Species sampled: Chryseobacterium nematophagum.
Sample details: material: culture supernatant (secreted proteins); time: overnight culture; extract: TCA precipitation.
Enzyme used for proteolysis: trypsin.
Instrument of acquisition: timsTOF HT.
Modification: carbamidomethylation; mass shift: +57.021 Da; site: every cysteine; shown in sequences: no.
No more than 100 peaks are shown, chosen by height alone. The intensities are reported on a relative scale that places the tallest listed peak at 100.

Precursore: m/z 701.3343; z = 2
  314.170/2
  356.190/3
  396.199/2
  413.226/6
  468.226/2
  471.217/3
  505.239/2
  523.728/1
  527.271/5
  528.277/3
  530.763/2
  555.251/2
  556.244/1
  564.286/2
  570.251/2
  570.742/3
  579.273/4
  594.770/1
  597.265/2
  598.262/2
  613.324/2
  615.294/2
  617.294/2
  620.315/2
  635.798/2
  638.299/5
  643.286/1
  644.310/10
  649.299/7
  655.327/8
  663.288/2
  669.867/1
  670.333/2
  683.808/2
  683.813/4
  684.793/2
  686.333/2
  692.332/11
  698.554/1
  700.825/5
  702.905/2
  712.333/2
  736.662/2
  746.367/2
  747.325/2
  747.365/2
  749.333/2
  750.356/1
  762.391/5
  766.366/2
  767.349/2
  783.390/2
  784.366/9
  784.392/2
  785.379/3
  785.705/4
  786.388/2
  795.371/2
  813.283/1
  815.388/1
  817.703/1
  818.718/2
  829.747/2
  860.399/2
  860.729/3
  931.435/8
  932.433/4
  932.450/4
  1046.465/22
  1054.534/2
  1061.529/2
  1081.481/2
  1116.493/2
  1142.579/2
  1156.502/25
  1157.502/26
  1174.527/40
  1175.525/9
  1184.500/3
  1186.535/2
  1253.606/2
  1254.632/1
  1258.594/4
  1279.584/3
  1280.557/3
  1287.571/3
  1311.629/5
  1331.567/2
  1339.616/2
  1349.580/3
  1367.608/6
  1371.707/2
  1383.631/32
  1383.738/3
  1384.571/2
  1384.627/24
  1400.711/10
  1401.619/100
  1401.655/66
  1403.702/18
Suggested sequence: NIQDFEQNHTR [very high]
Modified residues: none | Chemical formula: C58H88N20O21 | Matched intensity: 44% | Bonds covered: 8 of 10 | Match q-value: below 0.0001 | Residues the ladder does not order: H9-R11
Matched peaks:
  356.190 b3
  396.199 y3-17
  413.226 y3
  471.217 b4
  523.728 y8(2+)
  527.271 y4
  528.277 y4+i
  635.798 y10-17(2+)
  638.299 y5-17
  644.310 y10(2+)
  655.327 y5
  692.332 parent-18(2+)
  747.325 b6
  766.366 y6-18
  767.349 y6-17
  784.366 y6
  931.435 y7
  932.433 y7+i
  1046.465 y8
  1156.502 y9-18
  1157.502 y9-17
  1174.527 y9
  1175.525 y9+i
  1401.655 parent